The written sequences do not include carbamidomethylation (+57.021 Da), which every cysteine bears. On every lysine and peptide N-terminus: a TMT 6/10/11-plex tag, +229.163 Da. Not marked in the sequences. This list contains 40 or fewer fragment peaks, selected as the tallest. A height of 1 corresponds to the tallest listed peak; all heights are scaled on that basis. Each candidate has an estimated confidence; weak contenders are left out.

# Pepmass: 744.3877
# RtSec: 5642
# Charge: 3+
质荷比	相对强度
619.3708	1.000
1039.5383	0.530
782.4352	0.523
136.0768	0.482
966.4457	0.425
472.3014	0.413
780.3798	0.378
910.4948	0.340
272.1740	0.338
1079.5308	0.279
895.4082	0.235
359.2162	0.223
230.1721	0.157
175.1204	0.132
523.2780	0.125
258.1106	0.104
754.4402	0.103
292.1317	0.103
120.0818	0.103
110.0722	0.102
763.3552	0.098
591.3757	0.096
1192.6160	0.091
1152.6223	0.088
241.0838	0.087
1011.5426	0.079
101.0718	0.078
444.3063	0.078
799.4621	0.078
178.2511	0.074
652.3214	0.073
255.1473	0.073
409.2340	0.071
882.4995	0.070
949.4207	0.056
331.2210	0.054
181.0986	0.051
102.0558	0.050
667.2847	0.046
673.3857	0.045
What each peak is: 175.12 y1 +R, 272.17 y2 +P, 409.23 y3 +H, 523.28 y4 +N, 652.32 y5 +E, 780.38 y6 +Q, 895.41 y7 +D, 966.45 y8 +A, 1079.53 y9 +L, 1192.62 y10 +L, 359.22 b1 +E, 472.30 b2 +I, 619.37 b3 +F, 782.44 b4 +Y, 910.49 b5 +Q, 1039.54 b6 +E, 1152.62 b7 +L, 255.15 y2-NH3, 763.36 y6-NH3, 949.42 y8-NH3, 331.22 a1, 444.31 a2, 591.38 a3, 754.44 a4, 882.50 a5, 1011.54 a6, 258.11 QE internal, 292.13 YQ internal, 101.07 Q immonium, 102.06 E immonium, 110.07 H immonium, 120.08 F immonium, 136.08 Y immonium, 230.17 tag ion
Hits:
1. EIFYQELLADQENHPR (confidence 99%)
PTMs: only the fixed ones; Formula: C97[13C]4H152N25[15N]O31; Monoisotopic mass: 2230.1221 Da; Precursor mass error: +8.6 ppm; Bond coverage: 15 of 15; From protein: ABC transporter related (Dhaf_4732, B8FYX5); Organism: Desulfitobacterium hafniense; Residues whose order the peaks leave open: none

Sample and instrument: Source organism: Desulfitobacterium hafniense DCB-2. Experimental condition: strain: DCB-2; material: cells; extract: OFF-Gel peptide fraction; fraction: 01. Proteolysis: trypsin. Instrument: Orbitrap Fusion Lumos, HCD.